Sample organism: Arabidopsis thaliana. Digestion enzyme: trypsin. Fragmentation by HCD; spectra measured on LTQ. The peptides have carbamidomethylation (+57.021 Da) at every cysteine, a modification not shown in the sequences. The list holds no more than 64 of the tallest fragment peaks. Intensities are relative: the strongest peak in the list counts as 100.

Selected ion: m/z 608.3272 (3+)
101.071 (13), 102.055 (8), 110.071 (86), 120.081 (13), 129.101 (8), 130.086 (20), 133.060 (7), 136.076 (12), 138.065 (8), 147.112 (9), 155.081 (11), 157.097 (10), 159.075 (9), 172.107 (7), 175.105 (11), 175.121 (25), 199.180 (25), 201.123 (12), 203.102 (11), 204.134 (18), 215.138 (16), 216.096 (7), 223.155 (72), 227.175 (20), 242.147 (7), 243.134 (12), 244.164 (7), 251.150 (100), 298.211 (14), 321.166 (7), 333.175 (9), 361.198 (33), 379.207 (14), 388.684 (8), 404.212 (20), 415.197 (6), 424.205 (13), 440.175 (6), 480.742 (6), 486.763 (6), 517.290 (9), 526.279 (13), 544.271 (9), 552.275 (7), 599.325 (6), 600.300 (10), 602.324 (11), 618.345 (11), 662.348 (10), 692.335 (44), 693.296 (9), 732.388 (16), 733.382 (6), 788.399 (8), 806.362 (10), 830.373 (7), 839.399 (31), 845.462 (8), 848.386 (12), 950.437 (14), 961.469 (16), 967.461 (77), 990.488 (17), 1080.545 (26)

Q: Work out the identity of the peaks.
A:
101.071: a1
102.055: Imm-E
110.071: Imm-H
129.101: y1-H2O
130.086: y1-NH3
147.112: y1
172.107: a2
204.134: y2
298.211: internal AII
333.175: y3
379.207: internal QIH
388.684: b7-H2O^2+
404.212: y4
424.205: b8-H2O^2+
440.175: b4-NH3
480.742: b9-H2O^2+
517.290: y5
552.275: b5-H2O
602.324: precursor-H2O^3+
618.345: y6
732.388: y7
845.462: y8
848.386: b8-NH3
961.469: b9-NH3

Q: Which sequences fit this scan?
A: QAEQIHSAIINTIAEGK
Confidence: very strong, 99%
Could also be: n/a

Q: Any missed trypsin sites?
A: None.

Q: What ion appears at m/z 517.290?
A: That's y5 at m/z 517.290, in other words the last 5 residues (IAEGK), charge 1+.

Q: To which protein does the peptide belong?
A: Isocitrate dehydrogenase [NAD] catalytic subunit 5, mitochondrial (IDH5, Q945K7), residues 335 to 351 (not unique: other genes encoding it, 3).